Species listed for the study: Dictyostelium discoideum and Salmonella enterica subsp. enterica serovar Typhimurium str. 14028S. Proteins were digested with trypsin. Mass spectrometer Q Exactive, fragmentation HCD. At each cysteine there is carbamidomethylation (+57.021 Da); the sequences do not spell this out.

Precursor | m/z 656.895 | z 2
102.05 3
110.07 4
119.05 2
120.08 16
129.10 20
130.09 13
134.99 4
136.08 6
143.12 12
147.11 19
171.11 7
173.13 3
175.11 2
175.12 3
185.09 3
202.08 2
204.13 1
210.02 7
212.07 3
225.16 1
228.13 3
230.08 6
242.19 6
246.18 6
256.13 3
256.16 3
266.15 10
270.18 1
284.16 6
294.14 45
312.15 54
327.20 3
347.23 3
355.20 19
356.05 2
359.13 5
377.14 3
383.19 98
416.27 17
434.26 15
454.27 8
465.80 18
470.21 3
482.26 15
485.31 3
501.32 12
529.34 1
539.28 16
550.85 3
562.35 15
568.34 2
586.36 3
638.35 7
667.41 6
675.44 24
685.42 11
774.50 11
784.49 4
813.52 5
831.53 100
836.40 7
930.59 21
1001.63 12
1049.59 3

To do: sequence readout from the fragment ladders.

The precursor has m/z 656.895 and charge 2+, which gives a neutral mass of 1311.775 Da.

Starting from water plus a proton (19.018), the y series reads from the C-terminus:
y1 147.11: +128.09 = K
y2 246.18: +99.07 = V
y3 347.23: +101.05 = T
y4 434.26: +87.03 = S
y5 562.35: +128.09 = K
y6 675.44: +113.09 = L/I
y7 774.50: +99.06 = V
y8 831.53: +57.03 = G
y9 930.59: +99.06 = V
y10 1001.63: +71.04 = A
Step from the final y ion to the whole peptide (MH+): 311.15 = a stretch that the mass alone does not identify

b ladder from the N-terminus, baseline proton = 1.007:
b? 312.15: +311.14 = a stretch that the mass alone does not identify
b? 383.19: +71.04 = A
b? 482.26: +99.07 = V
b? 539.28: +57.02 = G
b? 638.35: +99.07 = V

Sequence with mass gaps: {311.14}AVGVLKSTVK. Any L could be I.

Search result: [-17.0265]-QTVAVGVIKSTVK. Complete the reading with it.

311.14: [-17.0265]-QTV, 311.148 by calculation
Its calculated mass is 1311.776 Da, and the precursor gives 1311.775.

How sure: 99%
Matched peaks: 147.11 = y1 | 246.18 = y2 | 347.23 = y3 | 434.26 = y4 | 562.35 = y5 | 675.44 = y6 | 774.50 = y7 | 831.53 = y8 | 416.27 = y8^2 | 930.59 = y9 | 465.80 = y9^2 | 1001.63 = y10 | 501.32 = y10^2 | 550.85 = y11^2 | 312.15 = b3 | 383.19 = b4 | 482.26 = b5 | 539.28 = b6 | 638.35 = b7 | 129.10 = y1-H2O | 130.09 = y1-NH3 | 813.52 = y8-H2O | 294.14 = b3-H2O | 1049.59 = b11-H2O | 185.09 = a2 | 284.16 = a3 | 355.20 = a4 | 454.27 = a5 | 143.12 = internal VA-CO | 171.11 = internal VA | 228.13 = internal AVG | 242.19 = internal IK | 256.16 = internal VGV | 327.20 = internal VAVG